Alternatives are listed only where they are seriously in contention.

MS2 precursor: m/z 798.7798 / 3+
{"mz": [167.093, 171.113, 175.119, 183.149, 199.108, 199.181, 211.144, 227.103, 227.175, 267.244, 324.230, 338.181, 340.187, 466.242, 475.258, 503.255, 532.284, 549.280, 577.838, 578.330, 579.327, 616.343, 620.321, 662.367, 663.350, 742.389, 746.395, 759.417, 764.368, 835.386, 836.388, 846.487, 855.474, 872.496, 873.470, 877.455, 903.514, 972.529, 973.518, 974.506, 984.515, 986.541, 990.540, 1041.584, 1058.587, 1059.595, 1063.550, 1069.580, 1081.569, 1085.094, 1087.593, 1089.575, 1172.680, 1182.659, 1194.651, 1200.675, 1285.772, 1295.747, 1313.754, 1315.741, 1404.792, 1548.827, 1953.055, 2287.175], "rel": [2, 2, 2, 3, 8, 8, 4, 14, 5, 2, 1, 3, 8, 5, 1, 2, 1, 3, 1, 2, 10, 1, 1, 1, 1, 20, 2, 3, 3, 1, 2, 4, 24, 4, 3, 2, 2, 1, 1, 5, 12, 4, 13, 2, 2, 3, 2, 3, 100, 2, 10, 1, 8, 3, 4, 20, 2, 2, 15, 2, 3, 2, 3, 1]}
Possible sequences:
  LLTNPLH[Carbamidomethyl]GSPLLPELYLQYR (confidence 45%)
  [Carbamidomethyl]-LLTNPLHGSPLLPELYLQYR (confidence 25%)
  anything else (confidence 30%)
Fragment ions, taking the likeliest candidate: 175.119 [y1] | 183.149 [internal-PL-CO] | 199.108 [internal-PE-CO] | 199.181 [a2] | 211.144 [internal-PL] | 227.103 [internal-PE] | 227.175 [b2] | 324.230 [internal-PLL] | 338.181 [y2] | 340.187 [internal-LPE] | 466.242 [y3] | 532.284 [y8-H2O++] | 549.280 [internal-PLH[Carbamidomethyl]GS] | 579.327 [y4] | 742.389 [y5] | 846.487 [b7] | 855.474 [y6] | 903.514 [b8] | 972.529 [b9-H2O] | 973.518 [b9-NH3] | 984.515 [y7] | 990.540 [b9] | 1059.595 [a10] | 1063.550 [y8-H2O] | 1069.580 [b10-H2O] | 1081.569 [y8] | 1087.593 [b10] | 1172.680 [a11] | 1182.659 [b11-H2O] | 1194.651 [y9] | 1200.675 [b11] | 1285.772 [a12] | 1295.747 [b12-H2O] | 1313.754 [b12] | 1404.792 [y11] | 1548.827 [y13] | 1953.055 [y16]

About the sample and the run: The sample under study is from Verticillium dahliae JR2. The sample: strain: JR2; material: mycelium; medium: simulated xylem medium; time: 2 days; extract: GFP pull-down eluate. The sample was digested using trypsin. MS instrument: Q Exactive HF. Where isotope peaks gave a fragment's charge, it was converted to its singly charged m/z.